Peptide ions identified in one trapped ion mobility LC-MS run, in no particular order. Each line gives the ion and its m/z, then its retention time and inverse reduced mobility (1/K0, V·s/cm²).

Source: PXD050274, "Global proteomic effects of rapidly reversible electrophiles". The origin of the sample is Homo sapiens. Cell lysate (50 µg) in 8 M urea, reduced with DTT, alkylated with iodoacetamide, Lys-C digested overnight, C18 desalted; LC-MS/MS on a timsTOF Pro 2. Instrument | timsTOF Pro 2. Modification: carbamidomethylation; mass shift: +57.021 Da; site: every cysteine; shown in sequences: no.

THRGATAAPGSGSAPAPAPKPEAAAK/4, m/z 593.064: 15.4 min, 1/K0 0.910
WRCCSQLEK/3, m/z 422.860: 18.3 min, 1/K0 0.710
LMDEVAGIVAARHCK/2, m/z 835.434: 28.4 min, 1/K0 1.155